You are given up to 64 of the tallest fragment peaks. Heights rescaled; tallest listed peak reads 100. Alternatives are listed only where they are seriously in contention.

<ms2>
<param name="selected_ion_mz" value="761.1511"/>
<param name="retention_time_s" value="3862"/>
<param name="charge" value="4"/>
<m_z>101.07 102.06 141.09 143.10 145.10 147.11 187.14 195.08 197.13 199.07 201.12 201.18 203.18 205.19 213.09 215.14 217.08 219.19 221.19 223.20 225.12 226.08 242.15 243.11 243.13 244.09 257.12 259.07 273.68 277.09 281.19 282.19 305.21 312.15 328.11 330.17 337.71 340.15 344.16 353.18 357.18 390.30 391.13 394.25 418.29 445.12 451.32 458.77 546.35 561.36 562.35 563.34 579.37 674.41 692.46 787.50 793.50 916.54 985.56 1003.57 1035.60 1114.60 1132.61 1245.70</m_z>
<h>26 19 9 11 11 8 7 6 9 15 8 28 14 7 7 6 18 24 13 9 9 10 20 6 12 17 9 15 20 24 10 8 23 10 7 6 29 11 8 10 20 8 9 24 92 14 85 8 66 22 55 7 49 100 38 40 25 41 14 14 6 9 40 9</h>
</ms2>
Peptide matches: {"(+304.21)-IQQLESELQDLEM(+15.99)ENQTLQK(+304.21)": 0.99}
Modifications: an iTRAQ 8-plex tag on the N-terminus, oxidation on M13 and an iTRAQ 8-plex tag on K20; Backbone bonds with an ion: 13 of 19; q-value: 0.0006; Protein: Coiled coil domain containing 88A (Ccdc88a, A0ABK0LW68); Position in protein: 779-798; Order taken from the database: Q9-E14, N15-Q16
Annotated peaks:
101.07,immonium Q
102.06,immonium E
187.14,internal TL-CO
197.13,internal TL-H2O
199.07,internal ES-H2O
215.14,internal TL
217.08,internal ES
225.12,internal LE-H2O
242.15,internal QL
243.11,internal NQ
243.13,internal LE
244.09,internal QD
257.12,internal QQ
259.07,internal EM(+15.99)-H2O
277.09,internal EM(+15.99)
305.21,intact tag
312.15,internal LES-H2O
330.17,internal LES
357.18,internal LQD
390.30,a1+
391.13,internal M(+15.99)EN
418.29,b1+
451.32,y1+
546.35,b2+
561.36,y2-H2O+
562.35,y2-NH3+
563.34,y2-NH3+ M+1
579.37,y2+
674.41,b3+
692.46,y3+
787.50,b4+
793.50,y4+
916.54,b5+
985.56,b6-H2O+
1003.57,b6+
1035.60,y6+
1114.60,b7-H2O+
1132.61,b7+
1245.70,b8+

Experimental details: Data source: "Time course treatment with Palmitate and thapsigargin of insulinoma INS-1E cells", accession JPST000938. Sample source (organism): Rattus rattus. Conditions of this sample: material: INS-1E insulinoma cells; strain: INS-1E. The enzyme used for digestion was trypsin. Recorded with HCD fragmentation (instrument: LTQ Orbitrap Velos).